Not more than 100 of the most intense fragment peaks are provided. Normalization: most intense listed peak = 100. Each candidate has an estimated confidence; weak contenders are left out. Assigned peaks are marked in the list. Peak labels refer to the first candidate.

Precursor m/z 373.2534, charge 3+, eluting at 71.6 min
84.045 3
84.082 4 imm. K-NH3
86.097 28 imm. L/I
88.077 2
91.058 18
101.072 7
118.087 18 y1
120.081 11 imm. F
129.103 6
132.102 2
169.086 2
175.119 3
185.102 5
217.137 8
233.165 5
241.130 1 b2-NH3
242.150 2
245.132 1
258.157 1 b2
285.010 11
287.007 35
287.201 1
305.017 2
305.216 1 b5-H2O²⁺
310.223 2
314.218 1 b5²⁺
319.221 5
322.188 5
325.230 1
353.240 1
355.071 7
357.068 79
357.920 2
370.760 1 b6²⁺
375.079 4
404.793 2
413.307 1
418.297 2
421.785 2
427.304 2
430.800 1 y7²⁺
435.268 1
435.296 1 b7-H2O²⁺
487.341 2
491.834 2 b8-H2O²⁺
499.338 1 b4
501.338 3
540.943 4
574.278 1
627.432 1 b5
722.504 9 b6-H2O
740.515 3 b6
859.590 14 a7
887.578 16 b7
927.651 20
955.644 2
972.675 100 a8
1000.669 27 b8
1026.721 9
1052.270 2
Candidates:
  TRLKKLFLV	confident, 99%
PTMs: none
Formula: C54H96N14O11
Monoisotopic mass: 1116.7383 Da
Error: +0.1 ppm
Bond coverage: 6 of 8
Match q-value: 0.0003
Source protein: Protein phosphatase 1 regulatory subunit 7 (PPP1R7, Q15435)
Protein's organism: Homo sapiens
Precursor neutral mass: 1116.738 Da
Order not fixed by the main ion series: T1-R2, L3-K4

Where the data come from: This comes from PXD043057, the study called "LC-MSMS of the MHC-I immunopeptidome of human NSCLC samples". Sample species: Homo sapiens. Which protease was used? None; the peptides were measured undigested. Instrument: orbitrap.